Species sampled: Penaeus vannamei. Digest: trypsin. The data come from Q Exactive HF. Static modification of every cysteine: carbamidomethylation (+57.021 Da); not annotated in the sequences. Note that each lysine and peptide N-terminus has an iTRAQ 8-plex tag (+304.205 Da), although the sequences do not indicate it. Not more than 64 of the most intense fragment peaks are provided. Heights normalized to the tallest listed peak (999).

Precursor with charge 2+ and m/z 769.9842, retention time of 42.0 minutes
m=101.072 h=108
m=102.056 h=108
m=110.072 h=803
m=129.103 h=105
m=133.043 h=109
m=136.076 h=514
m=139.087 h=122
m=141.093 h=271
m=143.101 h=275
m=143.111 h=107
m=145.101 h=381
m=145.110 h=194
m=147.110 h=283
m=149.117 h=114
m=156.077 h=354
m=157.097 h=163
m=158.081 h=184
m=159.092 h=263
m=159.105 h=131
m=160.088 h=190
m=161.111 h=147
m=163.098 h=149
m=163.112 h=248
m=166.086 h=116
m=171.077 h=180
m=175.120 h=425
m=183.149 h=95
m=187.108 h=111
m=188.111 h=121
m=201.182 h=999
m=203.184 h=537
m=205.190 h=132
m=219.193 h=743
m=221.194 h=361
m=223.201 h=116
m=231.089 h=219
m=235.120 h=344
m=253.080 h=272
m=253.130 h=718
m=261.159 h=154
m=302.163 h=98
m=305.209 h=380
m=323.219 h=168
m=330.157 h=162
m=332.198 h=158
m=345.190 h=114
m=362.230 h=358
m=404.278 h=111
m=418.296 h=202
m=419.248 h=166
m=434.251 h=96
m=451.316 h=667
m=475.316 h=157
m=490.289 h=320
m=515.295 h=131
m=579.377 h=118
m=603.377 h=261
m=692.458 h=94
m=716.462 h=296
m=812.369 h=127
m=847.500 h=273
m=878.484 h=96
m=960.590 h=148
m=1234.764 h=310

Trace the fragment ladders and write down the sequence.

In neutral form, the 2+ precursor at m/z 769.9842 has a mass of 1537.954 Da.

We read the y series from the C-terminus, starting from water plus a proton (19.018):
y1 451.316: +432.298 = K(+304.21)
y2 579.377: +128.061 = Q
y3 692.458: +113.081 = L/I
How far from the last y ion to MH+? 846.50 = an open gap

b series, read from the N-terminus, starting from a proton (1.007):
b1 362.230: +361.223 = G with the terminal +304.21
b2 419.248: +57.018 = G
b3 490.289: +71.041 = A
b4 603.377: +113.088 = L/I
b5 716.462: +113.085 = L/I
b6 847.500: +131.038 = M
b7 960.590: +113.090 = L/I
MH+ - H2O - last b ion: 560.36 = a gap, perhaps K(+304.21) + Q

The spectrum matches GGALLMIQK, whose calculated mass is 1537.948 Da. The mass differences alone cannot distinguish L from I.

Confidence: high
Marked peaks:
| m/z | ion |
|---|---|
| 451.32 | y1 |
| 579.38 | y2 |
| 692.46 | y3 |
| 362.23 | b1 |
| 419.25 | b2 |
| 490.29 | b3 |
| 603.38 | b4 |
| 716.46 | b5 |
| 847.50 | b6 |
| 960.59 | b7 |
| 101.07 | immonium Q |
| 305.21 | cleaved tag |